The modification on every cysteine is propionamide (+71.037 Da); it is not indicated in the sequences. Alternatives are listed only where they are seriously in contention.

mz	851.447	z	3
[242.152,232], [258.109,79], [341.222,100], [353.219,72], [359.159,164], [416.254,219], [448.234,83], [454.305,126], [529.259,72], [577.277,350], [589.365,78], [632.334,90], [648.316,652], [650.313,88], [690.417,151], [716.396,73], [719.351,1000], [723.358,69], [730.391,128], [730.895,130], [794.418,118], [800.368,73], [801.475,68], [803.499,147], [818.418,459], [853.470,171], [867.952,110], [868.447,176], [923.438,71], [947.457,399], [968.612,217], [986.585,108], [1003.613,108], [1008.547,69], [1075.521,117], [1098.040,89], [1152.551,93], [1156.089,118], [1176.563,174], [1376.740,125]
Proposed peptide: LQVLELDHVSEITQEVAAEVCR, 0.99
Formula: C109H182N30O38S; Intensity explained: 73%; Backbone bonds with an ion: 12 of 21; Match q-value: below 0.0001; From protein: F-box only protein 41 (FBXO41, Q8TF61); Residues: 770-791; Precursor neutral mass: 2551.319 Da; Order not fixed by the main ion series: L1-Q2, E5-E11, V20-R22
Marked peaks:
[242.152,232] [b2], [258.109,79] [internal-QE], [341.222,100] [b3], [353.219,72] [?], [359.159,164] [internal-TQE], [416.254,219] [?], [448.234,83] [y3], [454.305,126] [b4], [529.259,72] [y9-18^2], [577.277,350] [y4], [589.365,78] [?], [632.334,90] [b11^2], [648.316,652] [y5], [650.313,88] [?], [690.417,151] [?], [716.396,73] [?], [719.351,1000] [y6], [723.358,69] [?], [730.391,128] [b13-18^2], [730.895,130] [b13-17^2], [794.418,118] [b7-17], [800.368,73] [?], [801.475,68] [?], [803.499,147] [?], [818.418,459] [y7], [853.470,171] [?], [867.952,110] [b15^2], [868.447,176] [b15^2 iso1], [923.438,71] [?], [947.457,399] [y8], [968.612,217] [?], [986.585,108] [?], [1003.613,108] [?], [1008.547,69] [?], [1075.521,117] [y9], [1098.040,89] [y19-17^2], [1152.551,93] [?], [1156.089,118] [y20^2], [1176.563,174] [y10], [1376.740,125] [b12]

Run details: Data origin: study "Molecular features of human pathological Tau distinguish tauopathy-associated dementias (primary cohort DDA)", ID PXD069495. The material is from Homo sapiens. Conditions of this sample: material: cerebral cortex; clinical group: chronic traumatic encephalopathy; extract: sarkosyl-insoluble fraction. Digestion of the proteins employed trypsin. The measurements were made on timsTOF Pro.